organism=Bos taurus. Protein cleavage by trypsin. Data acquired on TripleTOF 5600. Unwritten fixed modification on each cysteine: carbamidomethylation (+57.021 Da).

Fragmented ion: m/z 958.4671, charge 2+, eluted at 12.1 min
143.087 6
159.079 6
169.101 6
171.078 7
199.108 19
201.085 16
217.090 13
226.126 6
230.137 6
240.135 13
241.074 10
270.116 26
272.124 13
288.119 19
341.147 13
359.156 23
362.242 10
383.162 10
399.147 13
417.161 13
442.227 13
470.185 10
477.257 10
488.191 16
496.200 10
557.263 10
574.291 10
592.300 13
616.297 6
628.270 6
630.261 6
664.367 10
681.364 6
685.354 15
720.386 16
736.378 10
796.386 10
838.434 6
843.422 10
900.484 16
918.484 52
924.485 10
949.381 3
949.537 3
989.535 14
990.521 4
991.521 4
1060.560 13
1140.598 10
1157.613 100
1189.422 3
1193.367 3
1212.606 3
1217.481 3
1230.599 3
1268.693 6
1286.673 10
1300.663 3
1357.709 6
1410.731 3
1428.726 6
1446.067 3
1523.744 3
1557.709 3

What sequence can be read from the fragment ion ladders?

The precursor's neutral mass is 1914.920 Da, given m/z 958.4671 and charge 2+.

y ions read from the C-terminal end; the starting point is water plus a proton (19.018):
y 362.242: +343.224 = an open gap
y 592.300: +230.058 = perhaps D + D
y 720.386: +128.086 = K
y 918.484: +198.098 = a mass that would fit P + T
y 989.535: +71.051 = A
y 1060.560: +71.025 = A
y 1157.613: +97.053 = P
y 1286.673: +129.060 = E
y 1357.709: +71.036 = A
y 1428.726: +71.017 = A
MH+ exceeds the last y ion by 487.20, corresponding to an open gap

b-ion ladder, read starting at the N-terminus, from a single proton (1.007):
b2 159.079: +158.072 = a mass that would fit A + S, or G + T
b3 288.119: +129.040 = E
b4 359.156: +71.037 = A
b5 488.191: +129.035 = E
b7 630.261: +142.070 = perhaps A + A

From these steps alone: [gap 158.072]EAEAAEPAA[gap 198.098]K[gap 230.058][gap 343.224].

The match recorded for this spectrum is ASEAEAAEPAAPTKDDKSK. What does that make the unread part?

The gap of 158.072 is AS, calculated 158.069.
The gap of 198.098 is PT, calculated 198.100.
The gap of 230.058 is DD, calculated 230.054.
The gap of 343.224 is KSK, calculated 343.222.
Calculated mass 1914.917 Da; observed 1914.920 Da.

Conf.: almost certain, 99%
Marked peaks: 1157.613 (y11), 918.484 (y8), 359.156 (b4), 199.108 (int. PT), 288.119 (b3), 488.191 (b5), 201.085 (int. EA), 720.386 (y6), 900.484 (y8-H2O), 685.354 (int. PTKDDK), 989.535 (y9), 272.124 (int. AEA), 592.300 (y5), 240.135 (int. PAA), 341.147 (b4-H2O), 417.161 (int. SEAE), 442.227 (int. PTKD), 1060.560 (y10), 362.242 (y3), 470.185 (b5-H2O), 574.291 (y5-H2O), 1140.598 (y11-NH3), 1286.673 (y12), 630.261 (b7), 1357.709 (y13), 1428.726 (y14), 159.079 (b2), 1410.731 (y14-H2O)